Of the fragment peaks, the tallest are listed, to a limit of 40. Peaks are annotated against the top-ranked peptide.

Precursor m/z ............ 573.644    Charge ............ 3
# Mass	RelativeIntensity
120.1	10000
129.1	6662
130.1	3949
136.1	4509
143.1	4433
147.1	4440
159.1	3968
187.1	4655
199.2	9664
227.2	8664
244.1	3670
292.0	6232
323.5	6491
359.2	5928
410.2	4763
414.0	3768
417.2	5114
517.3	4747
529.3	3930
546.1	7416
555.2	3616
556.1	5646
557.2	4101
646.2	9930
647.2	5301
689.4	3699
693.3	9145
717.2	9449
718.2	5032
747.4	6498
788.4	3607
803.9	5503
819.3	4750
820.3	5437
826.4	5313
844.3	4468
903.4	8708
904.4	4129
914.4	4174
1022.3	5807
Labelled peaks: 147.1 y1 +K, 788.4 y7, 903.4 y8 +D, 136.1 b2(2+) +[Carbamidomethyl]-RG, 646.2 b5 +VM[Oxidation]E, 323.5 b5(2+), 717.2 b6 +A, 359.2 b6(2+), 129.1 y1-18, 647.2 b5 iso1, 718.2 b6 iso1, 904.4 y8 iso1
Assignment: [Carbamidomethyl]-RGVM[Oxidation]EAVDTIVQSLK (more likely than not, 75%)

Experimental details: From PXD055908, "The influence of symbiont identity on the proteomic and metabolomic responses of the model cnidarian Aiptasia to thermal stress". The sample material stems from Exaiptasia diaphana. Recorded for this sample: material: host tissue fraction (symbionts removed). The peptides result from digestion with trypsin. Data were collected with HCD fragmentation on Orbitrap Fusion Lumos. Fragments were measured at unit resolution, so match them within 0.5 m/z.